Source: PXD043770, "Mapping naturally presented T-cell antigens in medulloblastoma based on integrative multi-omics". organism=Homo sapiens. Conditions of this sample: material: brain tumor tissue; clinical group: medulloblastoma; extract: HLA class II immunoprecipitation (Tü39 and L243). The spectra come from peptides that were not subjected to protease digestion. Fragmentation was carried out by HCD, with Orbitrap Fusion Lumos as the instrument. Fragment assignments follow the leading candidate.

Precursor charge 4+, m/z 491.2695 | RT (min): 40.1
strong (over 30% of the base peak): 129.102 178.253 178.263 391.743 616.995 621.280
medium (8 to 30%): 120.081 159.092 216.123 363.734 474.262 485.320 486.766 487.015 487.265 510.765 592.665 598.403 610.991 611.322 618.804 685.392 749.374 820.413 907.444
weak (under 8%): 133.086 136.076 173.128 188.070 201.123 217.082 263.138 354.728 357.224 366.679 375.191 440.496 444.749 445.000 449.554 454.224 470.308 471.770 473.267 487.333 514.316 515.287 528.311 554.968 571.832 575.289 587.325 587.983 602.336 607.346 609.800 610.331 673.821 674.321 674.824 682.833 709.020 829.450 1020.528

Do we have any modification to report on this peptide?
No.

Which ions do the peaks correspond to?
616.995 -> y(15)^3+; 621.280 -> y(4); 618.804 -> y(10)^2+; 487.265 -> p-NH3^4+ M+1; 487.015 -> p-NH3^4+; 598.403 -> b(5); 485.320 -> internal SRIK; 907.444 -> y(7); 749.374 -> y(5); 486.766 -> p-H2O^4+; 510.765 -> y(8)^2+; 820.413 -> y(6); 159.092 -> imm W; 363.734 -> b(6)^2+; 682.833 -> y(11)^2+; 674.824 -> y(11)-NH3^2+ M+1; 471.770 -> b(8)^2+; 587.983 -> y(14)^3+; 454.224 -> y(7)^2+; 674.321 -> y(11)-NH3^2+; 217.082 -> internal SE; 357.224 -> b(3); 354.728 -> b(6)-H2O^2+; 571.832 -> b(10)^2+; 673.821 -> y(11)-H2O^2+; 575.289 -> y(9)^2+; 1020.528 -> y(8); 470.308 -> b(4); 375.191 -> y(5)^2+; 528.311 -> b(9)^2+; 366.679 -> y(5)-NH3^2+; 607.346 -> b(11)^2+; 173.128 -> a(2); 201.123 -> b(2); 609.800 -> y(10)-H2O^2+

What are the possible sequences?
ISRIKQSELSAKMREW
Match probability: 0.99

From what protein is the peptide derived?
Apolipoprotein C-I (APOC1, P02654), residues 52 to 67.